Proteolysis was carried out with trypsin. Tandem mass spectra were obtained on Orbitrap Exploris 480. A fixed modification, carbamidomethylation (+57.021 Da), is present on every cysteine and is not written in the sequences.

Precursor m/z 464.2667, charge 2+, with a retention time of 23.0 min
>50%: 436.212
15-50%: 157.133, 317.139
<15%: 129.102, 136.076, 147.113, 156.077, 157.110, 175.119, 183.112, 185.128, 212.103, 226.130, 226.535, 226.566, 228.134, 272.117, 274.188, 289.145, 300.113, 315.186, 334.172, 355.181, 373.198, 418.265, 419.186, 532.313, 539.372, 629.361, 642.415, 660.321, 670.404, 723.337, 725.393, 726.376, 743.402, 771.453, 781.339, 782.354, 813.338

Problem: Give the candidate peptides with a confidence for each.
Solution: AINPNGTLK
Confidence: firm, 99%
Other candidates: none in contention

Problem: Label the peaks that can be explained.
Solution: 157.133 = a2, 629.361 = y6, 743.402 = y7, 185.128 = b2, 129.102 = y1-H2O, 147.113 = y1, 418.265 = y4, 726.376 = y7-NH3, 315.186 = y6²⁺, 532.313 = y5, 725.393 = y7-H2O

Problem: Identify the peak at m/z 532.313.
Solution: The peak at m/z 532.313 comes from y5, that is, the last 5 residues (NGTLK), charge 1+.

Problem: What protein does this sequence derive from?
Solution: WD40-like repeat protein (Ferpe_0712, H9UBE2), residues 197 to 205; number of other genes with the same peptide: 1.

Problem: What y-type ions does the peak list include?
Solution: y1, y4, y5, y6 and y7.